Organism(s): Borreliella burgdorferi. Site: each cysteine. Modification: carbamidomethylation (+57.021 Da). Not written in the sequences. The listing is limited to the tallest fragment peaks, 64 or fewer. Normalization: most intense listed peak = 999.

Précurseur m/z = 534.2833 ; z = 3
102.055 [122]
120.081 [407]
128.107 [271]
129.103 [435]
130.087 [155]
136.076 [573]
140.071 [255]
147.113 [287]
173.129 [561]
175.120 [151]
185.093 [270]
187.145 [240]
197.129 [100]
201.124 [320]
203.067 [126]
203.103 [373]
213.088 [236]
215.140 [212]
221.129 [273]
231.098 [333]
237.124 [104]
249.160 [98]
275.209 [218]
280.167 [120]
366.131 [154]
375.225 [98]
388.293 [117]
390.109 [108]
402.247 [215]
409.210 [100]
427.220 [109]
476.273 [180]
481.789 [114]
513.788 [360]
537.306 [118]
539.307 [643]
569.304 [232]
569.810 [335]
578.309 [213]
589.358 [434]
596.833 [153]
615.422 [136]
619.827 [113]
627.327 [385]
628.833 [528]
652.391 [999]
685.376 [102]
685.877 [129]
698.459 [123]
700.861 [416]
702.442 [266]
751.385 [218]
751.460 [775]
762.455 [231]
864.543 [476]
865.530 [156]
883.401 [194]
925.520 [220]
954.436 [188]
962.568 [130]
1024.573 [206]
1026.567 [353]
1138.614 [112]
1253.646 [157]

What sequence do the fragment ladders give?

The precursor ion at m/z 534.2833 carries charge 3+, so its neutral mass is 1599.828 Da.

y ladder, starting at 19.018 for water plus a proton, read from the C-terminus:
y1 175.120: +156.102 = R
y3 402.247: +227.127 = a gap (could be A + R, or L/I + N, or Q + V, in either order)
y4 539.307: +137.060 = H
y5 652.391: +113.084 = L/I
y6 751.460: +99.069 = V
y7 864.543: +113.083 = L/I
y8 1024.573: +160.030 = C(+57.02)
y9 1138.614: +114.041 = N
y10 1253.646: +115.032 = D
Delta mass, final y ion to intact peptide (MH+): 347.19 = a gap, not read here

From these steps alone: [347.19]DNCLVLH[227.127]R. L is written for L/I.

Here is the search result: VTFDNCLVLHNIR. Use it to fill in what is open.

Gap 347.19 -> VTF (347.185)
Gap 227.127 -> NI (227.127)
The whole peptide comes to 1599.819 Da, against 1599.828 measured.

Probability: 99%
Peak annotations: 652.391 -> y5, 751.460 -> y6, 539.307 -> y4, 173.129 -> a2, 864.543 -> y7, 700.861 -> y11^2, 120.081 -> immonium F, 627.327 -> y10^2, 569.810 -> y9^2, 201.124 -> b2, 751.385 -> y12^2, 402.247 -> y3, 1024.573 -> y8, 1253.646 -> y10, 175.120 -> y1, 1138.614 -> y9, 390.109 -> internal DNC